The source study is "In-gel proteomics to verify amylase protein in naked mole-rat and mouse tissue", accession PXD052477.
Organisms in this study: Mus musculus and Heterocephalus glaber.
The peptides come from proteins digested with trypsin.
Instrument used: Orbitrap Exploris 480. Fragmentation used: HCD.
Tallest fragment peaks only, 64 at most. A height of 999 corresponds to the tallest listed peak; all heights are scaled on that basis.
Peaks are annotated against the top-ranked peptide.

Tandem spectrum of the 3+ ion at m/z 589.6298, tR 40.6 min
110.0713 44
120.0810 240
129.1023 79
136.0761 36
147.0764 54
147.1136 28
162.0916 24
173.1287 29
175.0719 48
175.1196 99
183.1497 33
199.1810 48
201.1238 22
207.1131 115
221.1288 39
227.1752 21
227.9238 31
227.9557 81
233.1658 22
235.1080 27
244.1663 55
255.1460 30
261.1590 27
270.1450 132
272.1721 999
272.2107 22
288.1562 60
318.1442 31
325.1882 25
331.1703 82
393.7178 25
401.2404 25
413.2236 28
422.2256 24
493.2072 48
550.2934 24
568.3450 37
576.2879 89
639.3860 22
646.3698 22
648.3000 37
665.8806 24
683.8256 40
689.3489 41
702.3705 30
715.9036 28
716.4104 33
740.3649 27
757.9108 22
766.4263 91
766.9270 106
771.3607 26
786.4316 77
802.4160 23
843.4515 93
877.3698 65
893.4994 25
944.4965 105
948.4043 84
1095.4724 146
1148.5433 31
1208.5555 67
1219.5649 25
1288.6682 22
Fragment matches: y1 +R 175.12; y2 +P 272.17; y10 1148.54; y11 +A 1219.56; y12++ +F 683.83; y13++ +I 740.36; b2 +SS 175.07; b3 +I 288.16; b4 +I 401.24; y2-NH3 255.15; b3-H2O 270.15; a2 147.08; internal-SI-CO 173.13; internal-II-CO 199.18; internal-SI 201.12; internal-II 227.18; internal-IF-CO 233.17; internal-IF 261.16; F immonium 120.08
First choice: SSIIFAGGDKW(diox)SVDPR
Certainty: doubtful, 35%
Not ruled out: none of these [leaning, 65%]
Measured neutral mass: 1765.868 Da